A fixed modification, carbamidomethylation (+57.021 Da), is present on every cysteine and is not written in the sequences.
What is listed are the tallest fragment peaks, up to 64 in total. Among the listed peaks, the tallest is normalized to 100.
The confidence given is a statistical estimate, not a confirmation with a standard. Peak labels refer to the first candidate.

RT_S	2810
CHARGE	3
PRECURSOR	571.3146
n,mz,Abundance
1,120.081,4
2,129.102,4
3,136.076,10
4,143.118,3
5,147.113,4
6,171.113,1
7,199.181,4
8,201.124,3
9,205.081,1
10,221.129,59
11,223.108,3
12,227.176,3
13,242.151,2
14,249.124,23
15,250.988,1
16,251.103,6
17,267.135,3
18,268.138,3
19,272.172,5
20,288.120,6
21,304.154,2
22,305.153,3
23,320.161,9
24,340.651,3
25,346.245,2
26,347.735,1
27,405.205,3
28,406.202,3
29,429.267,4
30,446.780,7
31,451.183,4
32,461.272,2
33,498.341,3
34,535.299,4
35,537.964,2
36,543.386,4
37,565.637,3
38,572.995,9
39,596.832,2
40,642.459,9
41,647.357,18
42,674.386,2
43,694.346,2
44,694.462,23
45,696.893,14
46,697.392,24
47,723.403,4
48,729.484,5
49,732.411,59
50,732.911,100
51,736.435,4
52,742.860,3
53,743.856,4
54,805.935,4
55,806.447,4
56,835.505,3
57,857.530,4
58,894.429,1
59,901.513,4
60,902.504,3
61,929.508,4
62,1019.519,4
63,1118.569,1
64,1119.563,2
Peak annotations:
y1	147.113
y3	346.245
y4	461.272
y6	736.435
y7	835.505
y10++	596.832
y11++	647.357
y12++	696.893
y13++	732.411
b2	249.124
b3	320.161
y1-H2O	129.102
y13-H2O++	723.403
a2	221.129
p-NH3+++	565.637
internal-AV-CO	143.118
internal-AV	171.113
internal-VT	201.124
F immonium	120.081
y13++ M+1	732.911
What it could be:
- TFAVTDELVFKDAKK [high, 99%]
Molecular formula: C79H126N18O24
Theoretical neutral mass: 1710.9192 Da
Precursor mass error: +1.6 ppm
Intensity explained: 62%
Bonds covered: 9 of 14
Protein match: Coiled-coil domain-containing protein 22 (CCDC22, O60826)
Position in protein: 535-549
Species: Homo sapiens
Neutral mass: 1710.922 Da
Order not shown by the fragments: T1-F2, D6-L8, F10-K11, A13-K14

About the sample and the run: The sample comes from Homo sapiens. Digestion enzyme: trypsin. Spectra were acquired by HCD fragmentation.